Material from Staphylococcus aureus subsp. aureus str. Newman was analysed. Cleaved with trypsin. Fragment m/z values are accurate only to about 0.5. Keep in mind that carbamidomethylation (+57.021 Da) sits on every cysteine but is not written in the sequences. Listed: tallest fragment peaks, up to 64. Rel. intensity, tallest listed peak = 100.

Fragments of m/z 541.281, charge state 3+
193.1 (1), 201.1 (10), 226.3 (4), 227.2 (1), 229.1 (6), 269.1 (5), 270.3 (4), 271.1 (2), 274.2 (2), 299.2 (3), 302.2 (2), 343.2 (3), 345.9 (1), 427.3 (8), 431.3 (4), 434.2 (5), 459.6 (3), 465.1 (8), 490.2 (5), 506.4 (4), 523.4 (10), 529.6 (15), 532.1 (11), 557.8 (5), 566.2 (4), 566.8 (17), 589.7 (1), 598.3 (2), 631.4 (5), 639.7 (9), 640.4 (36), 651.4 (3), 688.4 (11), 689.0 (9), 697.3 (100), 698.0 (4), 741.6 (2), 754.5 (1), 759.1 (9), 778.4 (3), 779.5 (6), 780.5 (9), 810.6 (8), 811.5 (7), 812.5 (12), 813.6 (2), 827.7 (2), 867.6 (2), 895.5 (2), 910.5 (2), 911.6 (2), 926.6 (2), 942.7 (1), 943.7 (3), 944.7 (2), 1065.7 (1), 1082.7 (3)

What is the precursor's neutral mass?
That works out to 1620.821 Da: (m/z − 1.00728) × 3.

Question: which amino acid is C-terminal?
Arginine, symbol R.

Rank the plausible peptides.
DLNFEK(+8)PTEIQNR(+10) (confident)

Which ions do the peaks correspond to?
201.1 [a2+] | 229.1 [b2+] | 299.2 [y2+] | 343.2 [b3+] | 427.3 [y3+] | 434.2 [y7++] | 490.2 [b4+] | 523.4 [y4-NH3+] | 557.8 [y9-H2O++] | 566.8 [y9++] | 631.4 [y10-H2O++] | 640.4 [y10++] | 651.4 [y5-H2O+] | 688.4 [y11-H2O++] | 697.3 [y11++] | 1082.7 [b9+]

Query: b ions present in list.
b2, b3, b4 and b9.

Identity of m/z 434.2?
That's y7++ at m/z 434.2, in other words the last 7 residues (PTEIQNR), charge 2+.

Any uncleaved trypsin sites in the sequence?
It has none.

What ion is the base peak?
m/z: 697.3 | Ion: y11++ | Description: the last 11 residues (NFEKPTEIQNR), charge 2+